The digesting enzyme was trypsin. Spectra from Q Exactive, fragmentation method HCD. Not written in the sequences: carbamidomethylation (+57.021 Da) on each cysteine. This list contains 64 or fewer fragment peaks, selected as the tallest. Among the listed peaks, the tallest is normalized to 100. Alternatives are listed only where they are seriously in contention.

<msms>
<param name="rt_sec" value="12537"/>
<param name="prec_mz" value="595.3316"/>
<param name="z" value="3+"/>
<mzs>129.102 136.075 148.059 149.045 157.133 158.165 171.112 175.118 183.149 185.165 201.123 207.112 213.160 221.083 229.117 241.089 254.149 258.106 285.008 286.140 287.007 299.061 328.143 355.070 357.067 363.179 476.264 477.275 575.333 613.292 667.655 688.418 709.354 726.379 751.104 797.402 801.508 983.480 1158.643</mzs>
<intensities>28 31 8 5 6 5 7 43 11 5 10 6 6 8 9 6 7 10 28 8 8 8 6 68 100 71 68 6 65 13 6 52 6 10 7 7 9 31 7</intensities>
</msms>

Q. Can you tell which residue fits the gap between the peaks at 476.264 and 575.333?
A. They sit 99.069 apart, and that matches valine (V) (residue mass 99.068).

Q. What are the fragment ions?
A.
157.133  a2
171.112  int. LG
175.118  y1
185.165  int. LV-CO
201.123  int. DI-CO
213.160  int. LV
229.117  int. DI
258.106  int. AAD
363.179  y3
476.264  y4
575.333  y5
613.292  b6
688.418  y6
709.354  b7-NH3
726.379  b7
801.508  y7
983.480  b10

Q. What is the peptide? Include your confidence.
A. LAANQDIAADLLVLGMR
Confidence: confident